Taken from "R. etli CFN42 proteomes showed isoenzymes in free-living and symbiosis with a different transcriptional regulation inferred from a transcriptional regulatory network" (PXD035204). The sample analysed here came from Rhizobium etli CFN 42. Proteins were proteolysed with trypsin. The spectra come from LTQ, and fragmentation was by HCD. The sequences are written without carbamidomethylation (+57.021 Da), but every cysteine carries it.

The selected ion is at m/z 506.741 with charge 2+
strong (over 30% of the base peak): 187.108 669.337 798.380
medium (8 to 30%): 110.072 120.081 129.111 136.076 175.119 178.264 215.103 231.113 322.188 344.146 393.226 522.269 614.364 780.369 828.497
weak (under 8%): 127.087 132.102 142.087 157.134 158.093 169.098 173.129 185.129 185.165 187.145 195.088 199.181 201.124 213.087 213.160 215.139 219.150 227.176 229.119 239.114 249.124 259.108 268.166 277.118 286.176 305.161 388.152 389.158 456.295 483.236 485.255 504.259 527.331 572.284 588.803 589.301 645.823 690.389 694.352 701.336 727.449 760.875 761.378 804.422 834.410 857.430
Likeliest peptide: DVEFEAFR [0.99]
Chemical formula: C46H65N11O15 | Calculated monoisotopic mass: 1011.4662 Da | Matched intensity: 63% | Cleavages seen: 6 of 7 | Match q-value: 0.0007 | Species: Rhizobium etli | Order not fixed by the main ion series: D1-V2
Identified fragments: {"187.108": "a(2)", "798.380": "y(6)", "669.337": "y(5)", "120.081": "F immonium", "215.103": "b(2)", "175.119": "y(1)", "393.226": "y(3)", "522.269": "y(4)", "780.369": "y(6)-H2O", "322.188": "y(2)", "344.146": "b(3)", "201.124": "internal VE-CO", "229.119": "internal VE", "249.124": "internal EF-CO", "259.108": "internal EF-H2O", "305.161": "y(2)-NH3", "504.259": "y(4)-H2O", "158.093": "y(1)-NH3", "277.118": "internal EF"}